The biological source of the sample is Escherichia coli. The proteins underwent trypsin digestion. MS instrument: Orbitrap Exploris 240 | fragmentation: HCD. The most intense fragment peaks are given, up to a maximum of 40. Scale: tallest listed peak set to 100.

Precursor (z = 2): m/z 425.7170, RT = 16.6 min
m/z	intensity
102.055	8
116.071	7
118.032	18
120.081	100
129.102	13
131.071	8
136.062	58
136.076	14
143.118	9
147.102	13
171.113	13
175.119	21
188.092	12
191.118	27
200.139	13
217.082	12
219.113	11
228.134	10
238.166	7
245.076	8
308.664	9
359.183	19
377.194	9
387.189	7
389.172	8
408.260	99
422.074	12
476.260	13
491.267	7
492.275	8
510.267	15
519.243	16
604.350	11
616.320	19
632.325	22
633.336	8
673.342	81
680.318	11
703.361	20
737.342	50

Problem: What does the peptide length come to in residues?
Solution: Residues: 7.

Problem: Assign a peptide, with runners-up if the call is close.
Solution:
1) FAIDQEK: 98%

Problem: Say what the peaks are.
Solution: 120.08: immonium F, 191.12: a2, 632.33: y5, 703.36: y6, 519.24: y4, 129.10: y1-H2O, 219.11: b2, 102.06: immonium E, 387.19: y3-NH3

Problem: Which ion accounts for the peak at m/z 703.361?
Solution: It is y6 at m/z 703.361: the last 6 residues (AIDQEK), charge 1+.

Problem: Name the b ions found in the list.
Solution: b2.

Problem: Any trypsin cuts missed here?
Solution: No missed sites.